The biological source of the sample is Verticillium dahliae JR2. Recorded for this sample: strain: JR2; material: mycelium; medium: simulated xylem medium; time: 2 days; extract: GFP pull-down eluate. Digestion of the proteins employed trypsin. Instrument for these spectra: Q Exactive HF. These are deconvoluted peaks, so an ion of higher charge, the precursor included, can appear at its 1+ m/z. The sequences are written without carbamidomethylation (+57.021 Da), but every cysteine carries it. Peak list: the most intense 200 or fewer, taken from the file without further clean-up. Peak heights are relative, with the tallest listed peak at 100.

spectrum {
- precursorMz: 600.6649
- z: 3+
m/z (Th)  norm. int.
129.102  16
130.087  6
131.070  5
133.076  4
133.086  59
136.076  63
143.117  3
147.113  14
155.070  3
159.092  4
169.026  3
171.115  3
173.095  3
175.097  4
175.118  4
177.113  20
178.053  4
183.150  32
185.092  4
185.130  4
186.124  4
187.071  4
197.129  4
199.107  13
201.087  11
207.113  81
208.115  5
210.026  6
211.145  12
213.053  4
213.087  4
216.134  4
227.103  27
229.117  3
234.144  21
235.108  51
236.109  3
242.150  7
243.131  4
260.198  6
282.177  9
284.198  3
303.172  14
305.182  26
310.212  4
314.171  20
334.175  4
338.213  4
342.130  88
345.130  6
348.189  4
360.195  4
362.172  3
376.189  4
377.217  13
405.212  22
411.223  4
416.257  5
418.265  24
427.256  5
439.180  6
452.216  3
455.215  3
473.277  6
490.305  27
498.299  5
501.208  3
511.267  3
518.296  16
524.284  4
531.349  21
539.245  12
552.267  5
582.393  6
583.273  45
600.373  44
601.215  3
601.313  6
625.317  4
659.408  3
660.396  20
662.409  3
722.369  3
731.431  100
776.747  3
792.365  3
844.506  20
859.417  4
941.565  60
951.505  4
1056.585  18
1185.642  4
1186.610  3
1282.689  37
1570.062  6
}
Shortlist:
  AYLGLPEDPIAELLASK, high
PTMs: none; Molecular formula: C83H134N18O26; Theoretical neutral mass: 1798.9717 Da; Precursor error: +0.7 ppm; Cleavages seen: 15 of 16; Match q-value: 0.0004; Organism: Verticillium dahliae; Measured neutral mass: 1798.973 Da; Order not shown by the fragments: A1-Y2
Assigned peaks:
- y_1, 147.113
- y_2, 234.144
- y_3, 305.182
- y_4, 418.265
- y_5, 531.349
- y_6, 660.396
- y_7, 731.431
- y_8, 844.506
- y_9, 941.565
- y_10, 1056.585
- y_11, 1185.642
- y_12, 1282.689
- b_2, 235.108
- b_3, 348.189
- b_4, 405.212
- b_5, 518.296
- b_8, 859.417
- y_1-H2O, 129.102
- y_1-NH3, 130.087
- y_2-H2O, 216.134
- a_2, 207.113
- a_4, 377.217
- a_5, 490.305
- internal-LG-CO, 143.117
- internal-LG, 171.115
- internal-LP-CO, 183.150
- internal-DP-CO, 185.092
- internal-IA, 185.130
- internal-PE-CO, 199.107
- internal-AE, 201.087
- internal-LP, 211.145
- internal-DP, 213.087
- internal-PE, 227.103
- internal-EL, 243.131
- internal-LGL, 284.198
- internal-IAE, 314.171
- internal-YLG, 334.175
- internal-PED, 342.130
- internal-PIAE, 411.223
- internal-IAEL, 427.256
- internal-PEDP, 439.180
- internal-LPED, 455.215
- internal-PEDPI, 552.267
- immonium Y, 136.076
- a_2 isotope, 208.115
- b_2 isotope, 236.109